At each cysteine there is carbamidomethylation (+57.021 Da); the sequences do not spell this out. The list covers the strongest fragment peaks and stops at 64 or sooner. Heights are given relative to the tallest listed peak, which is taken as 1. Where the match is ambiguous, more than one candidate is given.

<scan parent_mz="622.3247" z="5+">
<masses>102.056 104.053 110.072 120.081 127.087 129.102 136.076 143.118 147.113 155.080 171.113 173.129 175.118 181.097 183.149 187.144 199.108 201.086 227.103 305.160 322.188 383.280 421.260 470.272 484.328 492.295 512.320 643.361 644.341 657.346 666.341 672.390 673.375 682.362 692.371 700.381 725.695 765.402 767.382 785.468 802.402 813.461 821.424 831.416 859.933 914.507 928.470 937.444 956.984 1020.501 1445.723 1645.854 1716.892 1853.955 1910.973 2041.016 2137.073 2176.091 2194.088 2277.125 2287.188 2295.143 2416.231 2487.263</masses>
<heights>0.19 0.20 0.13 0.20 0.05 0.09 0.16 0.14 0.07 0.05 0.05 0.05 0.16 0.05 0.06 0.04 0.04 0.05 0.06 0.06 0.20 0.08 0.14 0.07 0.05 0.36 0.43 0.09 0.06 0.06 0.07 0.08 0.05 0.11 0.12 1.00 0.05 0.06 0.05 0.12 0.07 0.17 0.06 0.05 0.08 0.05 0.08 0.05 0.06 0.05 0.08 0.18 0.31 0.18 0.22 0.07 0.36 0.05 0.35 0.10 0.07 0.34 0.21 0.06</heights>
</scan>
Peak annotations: 175.118 is y1+ | 322.188 is y2+ | 421.260 is y3+ | 492.295 is y4+ | 692.371 is y6+ | 821.424 is y7+ | 1445.723 is y12+ | 1645.854 is y14+ | 1716.892 is y15+ | 1853.955 is y16+ | 1910.973 is y17+ | 1020.501 is y18++ | 2137.073 is y19+ | 2194.088 is y20+ | 2295.143 is y21+ | 383.280 is b3+ | 512.320 is b4+ | 643.361 is b5+ | 700.381 is b6+ | 813.461 is b7+ | 914.507 is b8+ | 682.362 is b19+++ | 2287.188 is b21+ | 2416.231 is b22+ | 2487.263 is b23+ | 305.160 is y2-NH3+ | 2176.091 is y20-H2O+ | 2277.125 is y21-H2O+ | 127.087 is b2-NH3++ | 484.328 is a4+ | 672.390 is a6+ | 785.468 is a7+ | 143.118 is int GI-CO | 155.080 is int GP | 171.113 is int GI | 199.108 is int PE-CO | 201.086 is int EA | 227.103 is int PE | 102.056 is Imm-E | 104.053 is Imm-M | 110.072 is Imm-H | 120.081 is Imm-F
Peptide call: RILEMGITGPEGHALSRPEELEAEAVFR
Estimated probability: 0.99
Also possible: n/a
Mods: none
Molecular formula: C135H219N39O43S
Theoretical neutral mass: 3106.5870 Da
Mass error: +0.0 ppm
Intensity explained: 83%
Bond coverage: 21 of 27
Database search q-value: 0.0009
Source protein: Dihydropyrimidinase-related protein 1 (Crmp1, Q62950)
Position in protein: 211-238
Species: Rattus norvegicus
Residues the ladder does not order: R1-L3, L15-S16, R17-E19, E20-L21

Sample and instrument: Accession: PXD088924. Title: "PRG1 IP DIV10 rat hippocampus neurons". The sample was prepared from Rattus norvegicus. Digestion of the proteins employed trypsin. MS/MS acquired on Q Exactive HF-X. Charge deconvolution was applied to those fragments whose charge was readable.